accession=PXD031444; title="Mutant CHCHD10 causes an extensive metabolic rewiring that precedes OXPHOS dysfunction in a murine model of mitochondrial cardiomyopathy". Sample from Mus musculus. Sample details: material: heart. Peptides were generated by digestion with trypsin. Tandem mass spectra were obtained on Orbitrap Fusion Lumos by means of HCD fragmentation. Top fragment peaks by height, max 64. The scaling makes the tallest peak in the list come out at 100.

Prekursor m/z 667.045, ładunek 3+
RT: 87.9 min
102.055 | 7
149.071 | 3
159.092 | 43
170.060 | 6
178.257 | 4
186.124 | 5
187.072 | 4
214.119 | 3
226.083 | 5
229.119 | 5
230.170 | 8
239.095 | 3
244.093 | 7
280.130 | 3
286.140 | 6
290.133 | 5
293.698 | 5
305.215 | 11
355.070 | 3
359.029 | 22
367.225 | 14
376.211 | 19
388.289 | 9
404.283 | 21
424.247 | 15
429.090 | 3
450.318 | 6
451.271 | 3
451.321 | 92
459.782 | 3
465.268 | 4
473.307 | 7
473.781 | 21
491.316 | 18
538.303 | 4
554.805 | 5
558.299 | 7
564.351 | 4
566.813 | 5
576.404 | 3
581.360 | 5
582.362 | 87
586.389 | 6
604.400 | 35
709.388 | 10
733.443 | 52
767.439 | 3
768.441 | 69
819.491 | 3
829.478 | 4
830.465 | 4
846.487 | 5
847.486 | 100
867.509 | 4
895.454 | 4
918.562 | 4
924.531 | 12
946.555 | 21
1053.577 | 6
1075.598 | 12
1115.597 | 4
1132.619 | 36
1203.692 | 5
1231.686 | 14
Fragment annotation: 451.321 is y_1 +K[TMTpro] | 582.362 is y_2 +M | 768.441 is y_3 +W | 867.509 is y_4 +V | 924.531 is y_5 +G | 1053.577 is y_6 +E | 404.283 is b_1 +[TMTpro]-V | 491.316 is b_2 +S | 604.400 is b_3 +L | 733.443 is b_4 +E | 847.486 is b_5 +N | 946.555 is b_6 +V | 1075.598 is b_7 +E | 1132.619 is b_8 +G | 1231.686 is b_9 +V | 564.351 is y_2-18 | 376.211 is y_3-17(2+) | 473.307 is b_2-18 | 586.389 is b_3-18 | 829.478 is b_5-18 | 830.465 is b_5-17 | 1115.597 is b_8-17 | 576.404 is a_3 | 819.491 is a_5 | 918.562 is a_6 | 1203.692 is a_9 | 186.124 is internal NV-28 | 187.072 is internal EG | 214.119 is internal NV | 226.083 is internal EN-18 | 229.119 is internal VE | 244.093 is internal EN | 286.140 is internal VEG | 102.055 is imm. E | 159.092 is imm. W | 305.215 is intact tag
Potential peptides:
1. [TMTpro]-VSLENVEGVWMK[TMTpro], 0.99
Formula: C78[13C]14H149N17[15N]4O25S
Calculated monoisotopic mass: 1998.1105 Da
Explained intensity: 80%
Precursor neutral mass: 1998.113 Da
Order not shown by the fragments: none